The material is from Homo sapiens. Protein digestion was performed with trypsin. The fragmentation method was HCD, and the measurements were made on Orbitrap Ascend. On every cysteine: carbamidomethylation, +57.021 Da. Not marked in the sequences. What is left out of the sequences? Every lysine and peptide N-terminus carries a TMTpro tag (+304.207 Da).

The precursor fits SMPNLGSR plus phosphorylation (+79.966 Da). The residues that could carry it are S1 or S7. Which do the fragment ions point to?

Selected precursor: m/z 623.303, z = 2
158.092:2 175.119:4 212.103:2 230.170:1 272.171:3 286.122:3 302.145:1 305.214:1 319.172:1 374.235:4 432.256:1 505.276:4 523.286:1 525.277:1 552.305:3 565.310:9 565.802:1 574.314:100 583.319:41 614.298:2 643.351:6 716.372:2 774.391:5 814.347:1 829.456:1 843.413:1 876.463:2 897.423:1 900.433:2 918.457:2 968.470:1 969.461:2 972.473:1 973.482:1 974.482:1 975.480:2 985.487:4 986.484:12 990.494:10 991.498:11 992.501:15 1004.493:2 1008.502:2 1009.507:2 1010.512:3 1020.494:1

Assigned site S1: S(ph)MPNLGSR. The assignment to S1 agrees with y4 at 432.256, y6 at 643.351 and y7 at 774.391, while the assignment to S7 does not.

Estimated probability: 99%
Peak labels:
precursor-H3PO4++ 574.314
y6 643.351
y7 774.391
y1 175.119
b2-H3PO4 505.276
precursor-H2O++ 614.298
b4-H3PO4 716.372
y1-NH3 158.092
internal PN 212.103
b5-H3PO4 829.456
y3-NH3 302.145
y4 432.256
y3 319.172
b4 814.347
intact tag 305.214